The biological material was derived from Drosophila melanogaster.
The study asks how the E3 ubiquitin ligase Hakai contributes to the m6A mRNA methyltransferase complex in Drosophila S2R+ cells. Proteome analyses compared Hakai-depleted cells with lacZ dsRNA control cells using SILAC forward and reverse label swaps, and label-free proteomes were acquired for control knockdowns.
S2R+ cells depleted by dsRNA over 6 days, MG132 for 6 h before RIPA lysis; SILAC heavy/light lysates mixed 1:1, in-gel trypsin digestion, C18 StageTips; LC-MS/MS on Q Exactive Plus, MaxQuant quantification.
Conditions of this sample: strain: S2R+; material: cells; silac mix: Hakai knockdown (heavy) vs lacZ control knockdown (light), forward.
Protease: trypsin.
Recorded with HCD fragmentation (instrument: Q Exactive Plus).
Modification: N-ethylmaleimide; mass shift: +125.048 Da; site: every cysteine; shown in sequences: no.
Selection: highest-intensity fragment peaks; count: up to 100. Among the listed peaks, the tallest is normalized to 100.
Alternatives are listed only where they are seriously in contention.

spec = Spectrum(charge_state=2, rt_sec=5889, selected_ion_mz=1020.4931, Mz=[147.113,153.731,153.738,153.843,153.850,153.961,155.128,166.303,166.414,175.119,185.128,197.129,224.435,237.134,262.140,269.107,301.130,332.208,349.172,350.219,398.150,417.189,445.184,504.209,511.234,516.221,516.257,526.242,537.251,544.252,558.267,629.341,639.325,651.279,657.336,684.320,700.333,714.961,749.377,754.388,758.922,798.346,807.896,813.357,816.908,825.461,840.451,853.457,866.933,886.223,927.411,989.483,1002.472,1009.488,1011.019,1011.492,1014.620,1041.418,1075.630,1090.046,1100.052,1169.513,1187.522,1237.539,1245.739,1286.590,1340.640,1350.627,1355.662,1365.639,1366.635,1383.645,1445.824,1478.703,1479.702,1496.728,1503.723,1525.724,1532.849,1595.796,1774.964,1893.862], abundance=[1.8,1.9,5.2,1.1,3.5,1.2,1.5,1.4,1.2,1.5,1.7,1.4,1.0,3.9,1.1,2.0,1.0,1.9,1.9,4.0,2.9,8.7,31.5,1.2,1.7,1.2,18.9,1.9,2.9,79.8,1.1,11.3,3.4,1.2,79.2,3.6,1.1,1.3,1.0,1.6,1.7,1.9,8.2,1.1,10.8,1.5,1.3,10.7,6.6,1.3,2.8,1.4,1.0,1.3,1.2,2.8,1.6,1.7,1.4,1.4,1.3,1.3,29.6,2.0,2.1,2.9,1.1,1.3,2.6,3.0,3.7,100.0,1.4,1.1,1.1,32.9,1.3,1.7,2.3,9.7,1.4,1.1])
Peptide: SGYHVIPVPYNEFSTSDK (99%)
Modified residues: none
Monoisotopic mass: 2038.9636 Da
Precursor error: +3.9 ppm
Cleavages seen: 13 of 17
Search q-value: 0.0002
From protein: GH07286p (Dmel\CG13850, Q9VD14)
Measured neutral mass: 2038.972 Da
Annotated peaks:
| m/z | ion |
|---|---|
| 147.113 | y1 |
| 197.129 | int(PV) |
| 237.134 | int(HV) |
| 262.140 | y2 |
| 301.130 | int(YH) |
| 349.172 | y3 |
| 350.219 | int(HVI) |
| 417.189 | a4 |
| 445.184 | b4 |
| 504.209 | int(PYNE) |
| 516.257 | a5 |
| 526.242 | b5-H2O |
| 537.251 | y5 |
| 544.252 | b5 |
| 629.341 | a6 |
| 639.325 | b6-H2O |
| 651.279 | int(PYNEF) |
| 657.336 | b6 |
| 684.320 | y6 |
| 700.333 | int(PVPYNE) |
| 754.388 | b7 |
| 813.357 | y7 |
| 825.461 | a8 |
| 853.457 | b8 |
| 866.933 | y15^2 |
| 927.411 | y8 |
| 1011.492 | precursor-H2O^2 |
| 1169.513 | y10-H2O |
| 1187.522 | y10 |
| 1286.590 | y11 |
| 1365.639 | y12-H2O |
| 1366.635 | y12-H2O 13C |
| 1383.645 | y12 |
| 1479.702 | y13-NH3 |
| 1496.728 | y13 |
| 1503.723 | b13 |
| 1595.796 | y14 |
| 1893.862 | b17 |